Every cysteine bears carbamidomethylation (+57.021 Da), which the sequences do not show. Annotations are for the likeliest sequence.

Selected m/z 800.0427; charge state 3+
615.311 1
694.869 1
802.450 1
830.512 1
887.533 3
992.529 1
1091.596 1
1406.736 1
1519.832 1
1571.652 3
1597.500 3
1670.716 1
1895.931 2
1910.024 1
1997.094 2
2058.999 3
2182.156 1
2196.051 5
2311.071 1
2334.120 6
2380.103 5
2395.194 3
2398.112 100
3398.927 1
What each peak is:
615.311 y_5
1895.931 y_15
2058.999 y_16
2196.051 y_17
2311.071 y_18
1571.652 b_12
1670.716 b_13
2398.112 precursor
Top candidate: SDHYFM[Oxidation]DRDFLQVIFSFSK
Posterior probability: 90%
Modified residues: oxidation on M6
Molecular formula: C111H156N26O32S
Theoretical neutral mass: 2397.1100 Da
Mass error: -1.5 ppm
Intensity explained: 78%
Bonds covered: 7 of 18
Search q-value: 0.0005
From protein: Leucine-rich PPR motif-containing protein, mitochondrial (Lrpprc, Q6PB66)
Position in protein: 295-313
Organism: Mus musculus
Observed mass: 2397.106 Da

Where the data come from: Sample: Mus musculus. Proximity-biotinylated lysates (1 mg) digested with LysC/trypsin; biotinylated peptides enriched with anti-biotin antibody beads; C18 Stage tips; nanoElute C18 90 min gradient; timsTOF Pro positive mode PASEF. Recorded for this sample: treatment: proximity-dependent biotinylation of Lima1 interactors; extract: anti-biotin antibody enrichment of biotinylated peptides. The digestion used trypsin. Spectrometer: timsTOF Pro. The software merged each recognised isotope cluster into one peak at charge 1.